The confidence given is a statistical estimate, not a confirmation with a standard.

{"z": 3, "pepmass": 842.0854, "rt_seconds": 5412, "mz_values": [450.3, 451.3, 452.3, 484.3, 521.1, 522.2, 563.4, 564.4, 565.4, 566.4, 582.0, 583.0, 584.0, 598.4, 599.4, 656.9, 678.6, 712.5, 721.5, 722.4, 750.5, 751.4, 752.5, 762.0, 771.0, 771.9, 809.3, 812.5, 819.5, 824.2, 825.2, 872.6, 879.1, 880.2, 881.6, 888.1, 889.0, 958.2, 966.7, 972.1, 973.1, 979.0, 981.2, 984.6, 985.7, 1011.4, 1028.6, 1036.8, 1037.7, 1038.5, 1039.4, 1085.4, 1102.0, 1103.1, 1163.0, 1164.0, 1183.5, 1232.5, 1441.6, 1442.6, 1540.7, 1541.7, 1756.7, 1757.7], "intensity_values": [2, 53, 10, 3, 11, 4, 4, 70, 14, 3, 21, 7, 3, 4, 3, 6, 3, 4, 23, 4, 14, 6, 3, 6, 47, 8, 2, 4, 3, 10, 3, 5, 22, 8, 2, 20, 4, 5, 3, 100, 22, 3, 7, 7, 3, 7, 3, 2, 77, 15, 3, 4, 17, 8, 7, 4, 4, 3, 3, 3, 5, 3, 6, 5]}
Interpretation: [+304.2071]-SETEEMGDEEVFSWLK[+304.2071], 99%
Modified residues: a TMTpro tag on the N-terminus and a TMTpro tag on K16
Chemical formula: C99[13C]14H172N20[15N]4O38S
Theoretical neutral mass: 2523.2336 Da
Cleavages seen: 9 of 15
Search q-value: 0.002
Neutral mass: 2523.234 Da
Annotated peaks:
| m/z | ion |
|---|---|
| 451.3 | y1 |
| 452.3 | y1 isotope |
| 521.1 | b2 |
| 522.2 | b2 isotope |
| 564.4 | y2 |
| 565.4 | y2 isotope |
| 656.9 | b9++ |
| 721.5 | b10++ |
| 750.5 | y3 |
| 762.0 | b11-H2O++ |
| 771.0 | b11++ |
| 819.5 | y4-H2O |
| 879.1 | b13-H2O++ or y12-NH3++ |
| 888.1 | b13++ |
| 966.7 | y5-H2O |
| 972.1 | b14-H2O++ |
| 984.6 | y5 |
| 985.7 | y5 isotope |
| 1011.4 | b6 |
| 1028.6 | b15-H2O++ |
| 1037.7 | b15++ |
| 1183.5 | b8 |
| 1441.6 | b10 |
| 1442.6 | b10 isotope |
| 1540.7 | b11 |
| 1541.7 | b11 isotope |

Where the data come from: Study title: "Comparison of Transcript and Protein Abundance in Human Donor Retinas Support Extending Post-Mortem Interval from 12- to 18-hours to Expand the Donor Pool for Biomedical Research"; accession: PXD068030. Sampled organism(s): Homo sapiens. Sample details: material: retina (macular punch inferior to fovea); mixed in multiplex: post-mortem interval 12 h and 18 h, 7 donors; fraction: high pH fraction 22% acetonitrile. The proteins were cleaved with trypsin. Run on Orbitrap Eclipse, fragmented with CID. Low-resolution MS/MS; allow 0.5 m/z on fragment masses.